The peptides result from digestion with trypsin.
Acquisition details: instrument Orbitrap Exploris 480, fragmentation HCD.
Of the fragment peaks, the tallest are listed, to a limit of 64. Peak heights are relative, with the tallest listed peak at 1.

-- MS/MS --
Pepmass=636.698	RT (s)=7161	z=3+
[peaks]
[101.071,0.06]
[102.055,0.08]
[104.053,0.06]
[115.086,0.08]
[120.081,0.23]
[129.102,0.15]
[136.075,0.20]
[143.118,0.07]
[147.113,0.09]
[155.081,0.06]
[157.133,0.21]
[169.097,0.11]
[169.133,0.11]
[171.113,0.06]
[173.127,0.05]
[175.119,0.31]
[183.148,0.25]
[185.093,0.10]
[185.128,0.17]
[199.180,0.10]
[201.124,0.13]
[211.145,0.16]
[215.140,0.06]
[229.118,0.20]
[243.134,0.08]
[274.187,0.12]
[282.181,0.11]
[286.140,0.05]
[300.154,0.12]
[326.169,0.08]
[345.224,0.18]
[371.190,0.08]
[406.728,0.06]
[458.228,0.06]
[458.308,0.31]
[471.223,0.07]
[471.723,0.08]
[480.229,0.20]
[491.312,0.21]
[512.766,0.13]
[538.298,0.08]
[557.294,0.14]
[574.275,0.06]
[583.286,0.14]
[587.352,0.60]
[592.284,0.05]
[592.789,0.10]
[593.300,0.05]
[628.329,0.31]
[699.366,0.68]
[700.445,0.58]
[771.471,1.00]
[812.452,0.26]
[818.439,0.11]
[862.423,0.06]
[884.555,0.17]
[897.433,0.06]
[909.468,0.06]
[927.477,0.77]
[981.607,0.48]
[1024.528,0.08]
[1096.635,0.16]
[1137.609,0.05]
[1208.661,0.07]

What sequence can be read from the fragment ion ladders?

In neutral form, the 3+ precursor at m/z 636.698 has a mass of 1907.072 Da.

We read the y series from the C-terminus, starting from water plus a proton (19.018):
y1 175.119: +156.101 = R
y2 274.187: +99.068 = V
y3 345.224: +71.037 = A
y4 458.308: +113.084 = L/I
y5 587.352: +129.044 = E
y7 771.471: +184.119 = a gap that could be A + L/I
y8 884.555: +113.084 = L/I
y9 981.607: +97.052 = P
y10 1096.635: +115.028 = D
Last y ion to MH+: 811.44 = a gap of unknown composition

b series, read from the N-terminus, starting from a proton (1.007):
b(n) 458.228: +457.221 = a gap of unknown composition
b(n) 557.294: +99.066 = V
b(n) 628.329: +71.035 = A
b(n) 699.366: +71.037 = A
b(n) 812.452: +113.086 = L/I
b(n) 927.477: +115.025 = D
b(n) 1024.528: +97.051 = P
b(n) 1137.609: +113.081 = L/I
b(n) 1208.661: +71.052 = A

Between the cleavages of b 1208.661 and y 587.352, by the precursor mass: 113.07 = L/I

Combined: <gap 457.221>VAALDPLALELAVR. These steps give only the mass of each gap. L = Leu or Ile.

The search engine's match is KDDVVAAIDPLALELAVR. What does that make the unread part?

457.221 Da is KDDV, whose residues add up to 457.217.
Whole peptide: calculated 1907.073 Da, measured 1907.072.

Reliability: near certain, 99%
Annotated peaks:
- imm(E), 102.06
- int. VA-CO, 143.12
- int. AI-CO, 157.13
- int. VA, 171.11
- y1, 175.12
- int. PL-CO, 183.15
- int. AI, 185.13
- int. ID-CO, 201.12
- int. PL, 211.15
- int. LE-CO, 215.14
- int. ID, 229.12
- int. LE, 243.13
- y2, 274.19
- int. PLA, 282.18
- int. AID, 300.15
- int. IDP, 326.17
- y3, 345.22
- int. AAID, 371.19
- b8²⁺, 406.73
- b4, 458.23
- y4, 458.31
- y9²⁺, 491.31
- b10²⁺, 512.77
- b5, 557.29
- y5, 587.35
- b6, 628.33
- b7, 699.37
- y7, 771.47
- b8, 812.45
- y8, 884.56
- b9-H2O, 909.47
- b9, 927.48
- y9, 981.61
- b10, 1024.53
- y10, 1096.64
- b11, 1137.61
- b12, 1208.66